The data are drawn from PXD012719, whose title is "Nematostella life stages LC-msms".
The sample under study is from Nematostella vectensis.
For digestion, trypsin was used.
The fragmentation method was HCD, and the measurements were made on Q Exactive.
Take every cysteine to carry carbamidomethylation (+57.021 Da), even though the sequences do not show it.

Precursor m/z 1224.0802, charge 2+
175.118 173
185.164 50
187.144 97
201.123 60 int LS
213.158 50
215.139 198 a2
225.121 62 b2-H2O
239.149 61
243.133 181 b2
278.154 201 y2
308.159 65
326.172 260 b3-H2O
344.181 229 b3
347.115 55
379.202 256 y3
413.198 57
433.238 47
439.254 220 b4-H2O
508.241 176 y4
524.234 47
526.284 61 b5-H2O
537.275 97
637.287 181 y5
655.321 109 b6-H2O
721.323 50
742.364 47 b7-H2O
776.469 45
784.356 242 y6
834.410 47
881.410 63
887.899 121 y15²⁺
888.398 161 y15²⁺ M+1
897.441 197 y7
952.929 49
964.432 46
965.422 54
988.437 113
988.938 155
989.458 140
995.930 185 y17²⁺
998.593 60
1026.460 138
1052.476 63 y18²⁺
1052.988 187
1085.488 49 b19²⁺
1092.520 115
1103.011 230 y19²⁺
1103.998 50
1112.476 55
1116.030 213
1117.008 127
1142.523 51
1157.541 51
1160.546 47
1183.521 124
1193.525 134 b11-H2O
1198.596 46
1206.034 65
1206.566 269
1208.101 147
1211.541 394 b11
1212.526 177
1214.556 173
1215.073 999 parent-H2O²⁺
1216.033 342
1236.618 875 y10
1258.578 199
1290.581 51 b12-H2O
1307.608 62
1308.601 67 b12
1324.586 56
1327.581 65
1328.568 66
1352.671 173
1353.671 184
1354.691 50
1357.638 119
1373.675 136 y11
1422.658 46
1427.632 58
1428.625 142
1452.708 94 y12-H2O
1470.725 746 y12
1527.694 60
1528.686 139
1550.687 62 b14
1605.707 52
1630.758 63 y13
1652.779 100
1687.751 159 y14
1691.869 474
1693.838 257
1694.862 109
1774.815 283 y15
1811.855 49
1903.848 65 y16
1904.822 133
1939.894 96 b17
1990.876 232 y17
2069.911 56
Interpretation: ELTLSESGCPHPLELFEETMK
ID confidence: confident
Next best: none found
Molecular formula: C106H167N25O37S2
Theoretical neutral mass: 2446.1396 Da
Intensity explained: 54%
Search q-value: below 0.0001
Source protein: Uncharacterized protein (NEMVEDRAFT_v1g163219, A7RVM1)
Organism: Nematostella vectensis
Order not shown by the fragments: E1-L2, L13-E14, M20-K21